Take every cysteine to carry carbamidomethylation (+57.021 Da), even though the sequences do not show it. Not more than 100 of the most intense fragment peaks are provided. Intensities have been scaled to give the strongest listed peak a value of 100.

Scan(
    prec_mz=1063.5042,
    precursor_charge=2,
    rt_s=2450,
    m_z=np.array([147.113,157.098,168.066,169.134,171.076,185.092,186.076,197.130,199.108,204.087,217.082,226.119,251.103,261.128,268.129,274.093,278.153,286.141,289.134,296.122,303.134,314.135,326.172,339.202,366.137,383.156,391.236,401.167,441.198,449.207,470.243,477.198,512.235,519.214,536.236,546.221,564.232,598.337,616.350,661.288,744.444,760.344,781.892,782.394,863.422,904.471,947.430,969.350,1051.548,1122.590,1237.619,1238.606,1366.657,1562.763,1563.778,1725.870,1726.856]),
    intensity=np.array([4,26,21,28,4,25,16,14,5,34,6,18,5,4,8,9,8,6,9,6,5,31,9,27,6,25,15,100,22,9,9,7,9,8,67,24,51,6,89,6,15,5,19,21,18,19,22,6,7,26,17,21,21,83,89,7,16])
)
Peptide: SPTDYPVEDAFCKPQLMK [0.99]
Modified residues: only the fixed ones
Precursor error: +3.7 ppm
Explained intensity: 84%
Bonds covered: 15 of 17
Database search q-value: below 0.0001
Species: Mus musculus
Order not shown by the fragments: S1-P2, P14-Q15
Fragment ions:
| m/z | ion |
|---|---|
| 147.113 | y1 |
| 157.098 | a2 |
| 169.134 | int(PV-CO) |
| 185.092 | b2 |
| 197.130 | int(PV) |
| 199.108 | int(PT) |
| 217.082 | int(TD) |
| 226.119 | int(PQ) |
| 261.128 | y2-NH3 |
| 268.129 | b3-H2O |
| 278.153 | y2 |
| 286.141 | b3 |
| 289.134 | int(CK) |
| 296.122 | int(PTD-H2O) |
| 314.135 | int(PTD) |
| 326.172 | int(PVE) |
| 339.202 | int(PQL) |
| 383.156 | b4-H2O |
| 391.236 | y3 |
| 401.167 | b4 |
| 441.198 | int(PVED) |
| 470.243 | int(PQLM) |
| 477.198 | int(PTDY) |
| 512.235 | int(PVEDA) |
| 536.236 | a5 |
| 546.221 | b5-H2O |
| 564.232 | b5 |
| 616.350 | y5 |
| 661.288 | b6 |
| 744.444 | y6 |
| 760.344 | b7 |
| 781.892 | y13++ |
| 782.394 | y13++ M+1 |
| 863.422 | y14++ |
| 904.471 | y7 |
| 1051.548 | y8 |
| 1122.590 | y9 |
| 1237.619 | y10 |
| 1366.657 | y11 |
| 1562.763 | y13 |
| 1563.778 | y13 M+1 |

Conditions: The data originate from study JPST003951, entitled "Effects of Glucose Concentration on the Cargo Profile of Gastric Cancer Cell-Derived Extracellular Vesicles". Taxon: Mus musculus. Experimental condition: strain: GAN-KP gastric cancer cells; material: extracellular vesicles from conditioned medium. The digesting enzyme was trypsin. Spectra were acquired on Q Exactive.